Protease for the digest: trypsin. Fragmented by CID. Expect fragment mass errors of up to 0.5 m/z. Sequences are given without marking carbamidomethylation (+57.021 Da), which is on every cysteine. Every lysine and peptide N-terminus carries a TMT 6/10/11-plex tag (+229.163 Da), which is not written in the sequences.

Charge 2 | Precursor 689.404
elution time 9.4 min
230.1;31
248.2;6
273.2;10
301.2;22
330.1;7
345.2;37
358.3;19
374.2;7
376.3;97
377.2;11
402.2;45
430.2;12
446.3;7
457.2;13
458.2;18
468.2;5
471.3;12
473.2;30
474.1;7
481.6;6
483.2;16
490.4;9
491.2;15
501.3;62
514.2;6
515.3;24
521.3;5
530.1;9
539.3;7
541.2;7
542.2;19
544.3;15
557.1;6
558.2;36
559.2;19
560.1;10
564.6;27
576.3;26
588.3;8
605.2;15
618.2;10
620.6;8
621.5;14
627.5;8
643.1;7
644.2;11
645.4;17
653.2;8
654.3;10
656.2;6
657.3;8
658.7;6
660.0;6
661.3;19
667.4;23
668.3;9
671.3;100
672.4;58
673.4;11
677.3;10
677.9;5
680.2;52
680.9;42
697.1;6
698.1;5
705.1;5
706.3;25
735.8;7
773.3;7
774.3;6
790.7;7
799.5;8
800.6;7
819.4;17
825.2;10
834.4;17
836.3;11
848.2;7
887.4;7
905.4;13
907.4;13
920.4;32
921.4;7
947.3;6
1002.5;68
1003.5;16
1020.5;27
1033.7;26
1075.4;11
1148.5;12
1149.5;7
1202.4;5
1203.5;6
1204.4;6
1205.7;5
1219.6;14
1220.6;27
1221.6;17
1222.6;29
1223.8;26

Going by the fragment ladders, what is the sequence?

Precursor (2+) at m/z 689.404: neutral mass 1376.793 Da.

y-ion ladder, read starting at the C-terminus, from H2O plus a proton (19.018):
y1 376.3: +357.3 = K(+229.16)
y2 491.2: +114.9 = D
y3 605.2: +114.0 = N
y4 706.3: +101.1 = T
y5 819.4: +113.1 = L/I
y6 920.4: +101.0 = T
y7 1033.7: +113.3 = L/I
Beyond the last y ion, up to the whole peptide (MH+): 344.1 = D with the terminal +229.16

b-ion series, N-terminus onward, starting at 1.007 (a proton):
b1 345.2: +344.2 = D with the terminal +229.16
b2 458.2: +113.0 = L/I
b? 773.3: +315.1 = tentatively E + W, order unknown
b? 887.4: +114.1 = N
b? 1002.5: +115.1 = D
(MH+ - H2O) less the final b ion: 357.3 = K(+229.16)

The match is DITLTNDK (calculated mass 1376.792 Da). The mass differences alone cannot distinguish L from I.

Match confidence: almost certain
Marked peaks:
mz,ion
376.3,y1
1002.5,b7
680.2,precursor-H2O 2+
345.2,b1
920.4,y6
473.2,y2-H2O
1033.7,y7
706.3,y4
358.3,y1-H2O
458.2,b2
819.4,y5
1003.5,b7 isotope
605.2,y3
491.2,y2
430.2,a2
377.2,y1 isotope
654.3,b4-H2O
588.3,y3-NH3
887.4,b6
541.2,b3-H2O
773.3,b5
921.4,y6 isotope
474.1,y2-H2O isotope